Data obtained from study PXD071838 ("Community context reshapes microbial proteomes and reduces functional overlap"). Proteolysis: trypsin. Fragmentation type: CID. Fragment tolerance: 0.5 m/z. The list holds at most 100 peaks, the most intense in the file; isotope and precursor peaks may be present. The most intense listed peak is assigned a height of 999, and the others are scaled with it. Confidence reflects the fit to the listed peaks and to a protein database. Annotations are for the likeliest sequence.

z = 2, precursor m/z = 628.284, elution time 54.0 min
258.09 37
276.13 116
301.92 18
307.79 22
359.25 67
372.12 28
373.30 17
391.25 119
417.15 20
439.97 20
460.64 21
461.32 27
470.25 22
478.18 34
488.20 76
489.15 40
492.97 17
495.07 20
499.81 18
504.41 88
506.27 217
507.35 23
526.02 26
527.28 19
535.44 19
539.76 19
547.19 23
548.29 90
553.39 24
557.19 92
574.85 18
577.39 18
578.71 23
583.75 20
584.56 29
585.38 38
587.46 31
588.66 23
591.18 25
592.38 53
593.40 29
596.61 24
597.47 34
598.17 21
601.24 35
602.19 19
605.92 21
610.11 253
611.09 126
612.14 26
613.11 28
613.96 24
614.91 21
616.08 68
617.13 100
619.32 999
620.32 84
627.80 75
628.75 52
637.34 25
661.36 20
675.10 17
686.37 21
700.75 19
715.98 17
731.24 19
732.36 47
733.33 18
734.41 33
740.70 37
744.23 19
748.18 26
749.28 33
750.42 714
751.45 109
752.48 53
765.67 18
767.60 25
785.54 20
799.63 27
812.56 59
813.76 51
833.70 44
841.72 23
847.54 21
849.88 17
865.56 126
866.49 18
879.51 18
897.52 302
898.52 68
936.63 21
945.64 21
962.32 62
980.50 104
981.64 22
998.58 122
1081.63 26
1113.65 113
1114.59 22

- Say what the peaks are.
  276.13  y2
391.25  y3
504.41  y4
750.42  y6
897.52  y7
998.58  y8
1113.65  y9
557.19  y9++
359.25  b4
506.27  b5
637.34  b6
865.56  b8
980.50  b9
1081.63  b10
732.36  y6-H2O
548.29  y9-H2O++
734.41  b7-H2O
847.54  b8-H2O
507.35  b5 iso1
751.45  y6 iso1
866.49  b8 iso1
898.52  y7 iso1
981.64  b9 iso1
1114.59  y9 iso1

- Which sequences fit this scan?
  AADTFMDLDTR
Probability correct: 0.99

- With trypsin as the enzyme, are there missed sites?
  No site was missed.

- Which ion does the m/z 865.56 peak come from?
  The signal at m/z 865.56 is annotated b8: the first 8 residues (AADTFMDL), charge 1+.